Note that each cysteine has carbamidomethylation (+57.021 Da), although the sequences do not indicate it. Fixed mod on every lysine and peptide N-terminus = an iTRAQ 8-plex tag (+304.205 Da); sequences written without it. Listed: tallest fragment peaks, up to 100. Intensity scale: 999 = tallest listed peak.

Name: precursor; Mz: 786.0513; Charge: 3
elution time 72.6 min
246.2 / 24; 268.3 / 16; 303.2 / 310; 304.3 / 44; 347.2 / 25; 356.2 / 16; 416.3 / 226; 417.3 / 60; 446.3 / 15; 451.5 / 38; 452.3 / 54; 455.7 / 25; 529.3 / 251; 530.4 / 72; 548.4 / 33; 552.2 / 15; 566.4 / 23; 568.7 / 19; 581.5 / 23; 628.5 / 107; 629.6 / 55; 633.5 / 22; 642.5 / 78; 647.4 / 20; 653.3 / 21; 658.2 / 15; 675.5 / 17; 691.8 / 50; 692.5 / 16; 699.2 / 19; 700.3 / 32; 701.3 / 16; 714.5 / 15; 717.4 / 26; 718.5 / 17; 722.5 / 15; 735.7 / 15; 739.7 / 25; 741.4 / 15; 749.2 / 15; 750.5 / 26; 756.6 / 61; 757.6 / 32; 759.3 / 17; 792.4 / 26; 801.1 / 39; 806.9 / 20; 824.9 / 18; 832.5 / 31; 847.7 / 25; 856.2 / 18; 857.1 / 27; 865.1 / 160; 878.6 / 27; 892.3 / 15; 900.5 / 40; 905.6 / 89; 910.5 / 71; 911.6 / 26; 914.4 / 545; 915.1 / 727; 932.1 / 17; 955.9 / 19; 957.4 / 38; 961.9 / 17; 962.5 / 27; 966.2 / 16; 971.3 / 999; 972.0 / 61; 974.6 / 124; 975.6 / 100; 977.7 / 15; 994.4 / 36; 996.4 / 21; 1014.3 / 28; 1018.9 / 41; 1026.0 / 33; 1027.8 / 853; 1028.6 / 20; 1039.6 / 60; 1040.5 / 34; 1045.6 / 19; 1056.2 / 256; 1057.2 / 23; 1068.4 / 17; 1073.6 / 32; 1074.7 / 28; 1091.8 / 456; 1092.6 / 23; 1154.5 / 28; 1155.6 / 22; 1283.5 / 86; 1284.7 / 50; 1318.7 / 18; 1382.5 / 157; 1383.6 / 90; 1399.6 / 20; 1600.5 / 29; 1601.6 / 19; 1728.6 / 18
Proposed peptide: M(+15.99)NSQEEDEVW(+31.99)QVIIGAR
Certainty: probable, 90%
PTMs: oxidation on M1 and dioxidation on W10
Formula: C92[13C]7H158N27[15N]O36S
Calculated mass: 2355.1319 Da
Intensity explained: 71%
Backbone bonds with an ion: 15 of 16
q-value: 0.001
Measured neutral mass: 2355.132 Da
Fragment assignments: 971.3 (b13 2+); 1027.8 (b14 2+); 914.4 (b12 2+); 1091.8 (b16 2+); 303.2 (y3); 1056.2 (b15 2+); 529.3 (y5); 416.3 (y4); 865.1 (b11 2+); 1382.5 (b9); 974.6 (y8); 628.5 (y6); 1383.6 (b9 isotope); 905.6 (b12-H2O 2+); 1283.5 (b8); 642.5 (b8 2+); 530.4 (y5 isotope); 910.5 (b5); 756.6 (y7); 417.3 (y4 isotope); 1039.6 (b6); 629.6 (y6 isotope); 452.3 (b1); 1284.7 (b8 isotope); 691.8 (b9 2+); 1040.5 (b6 isotope); 548.4 (b2-H2O); 757.6 (y7 isotope); 1073.6 (y9); 1154.5 (b7); 911.6 (b5 isotope); 246.2 (y2); 566.4 (b2); 1155.6 (b7 isotope); 653.3 (b3)

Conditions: The sample was taken from Rattus rattus. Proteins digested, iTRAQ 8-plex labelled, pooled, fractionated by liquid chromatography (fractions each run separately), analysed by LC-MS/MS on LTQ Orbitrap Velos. Proteins were subjected to digestion with trypsin. Instrument used: LTQ Orbitrap Velos. Fragmentation used: CID. The fragment scans are low resolution (about ±0.5 m/z).